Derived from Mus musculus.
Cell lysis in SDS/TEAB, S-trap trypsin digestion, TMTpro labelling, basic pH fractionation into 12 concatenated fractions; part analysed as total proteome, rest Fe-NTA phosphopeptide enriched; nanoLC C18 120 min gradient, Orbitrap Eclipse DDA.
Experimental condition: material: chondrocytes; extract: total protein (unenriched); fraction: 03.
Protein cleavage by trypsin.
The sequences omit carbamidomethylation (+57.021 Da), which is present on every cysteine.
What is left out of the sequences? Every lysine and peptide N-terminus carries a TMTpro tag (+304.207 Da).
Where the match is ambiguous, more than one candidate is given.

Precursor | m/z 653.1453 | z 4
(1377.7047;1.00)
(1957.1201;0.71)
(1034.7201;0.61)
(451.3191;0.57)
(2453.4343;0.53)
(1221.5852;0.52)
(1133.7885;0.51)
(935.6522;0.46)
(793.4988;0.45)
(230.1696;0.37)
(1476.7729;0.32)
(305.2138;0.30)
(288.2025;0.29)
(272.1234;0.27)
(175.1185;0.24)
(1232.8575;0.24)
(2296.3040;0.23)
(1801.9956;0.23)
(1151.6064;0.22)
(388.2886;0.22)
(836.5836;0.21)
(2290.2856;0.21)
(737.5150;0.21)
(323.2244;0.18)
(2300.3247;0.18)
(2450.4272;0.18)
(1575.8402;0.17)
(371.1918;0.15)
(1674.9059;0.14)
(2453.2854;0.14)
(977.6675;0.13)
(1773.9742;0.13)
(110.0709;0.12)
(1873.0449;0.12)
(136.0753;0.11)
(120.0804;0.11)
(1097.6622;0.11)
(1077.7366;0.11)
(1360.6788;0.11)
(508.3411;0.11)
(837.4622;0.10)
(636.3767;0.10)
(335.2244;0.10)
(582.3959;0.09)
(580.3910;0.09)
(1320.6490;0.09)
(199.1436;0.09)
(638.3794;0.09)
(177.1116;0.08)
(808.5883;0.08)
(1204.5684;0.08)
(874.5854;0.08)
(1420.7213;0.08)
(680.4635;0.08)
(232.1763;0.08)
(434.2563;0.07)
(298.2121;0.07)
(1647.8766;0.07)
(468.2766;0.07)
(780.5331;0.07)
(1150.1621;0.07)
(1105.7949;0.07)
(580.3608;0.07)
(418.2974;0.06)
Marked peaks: y1 (175.1185) | internal VVV (298.2121) | cleaved tag (305.2138) | b1 (737.5150) | y3 (793.4988) | a2 (808.5883) | b2 (836.5836) | b3 (935.6522) | b4 (1034.7201) | a5 (1105.7949) | b5 (1133.7885) | b6 (1232.8575) | y8-NH3 (1360.6788) | y8 (1377.7047) | y9 (1476.7729) | y10 (1575.8402) | y11 (1674.9059) | y12 (1773.9742) | y13 (1873.0449)
Candidates:
1. KVVVVVPNEEDWKR | 0.99
Calculated mass: 2608.5522 Da
Bond coverage: 8 of 13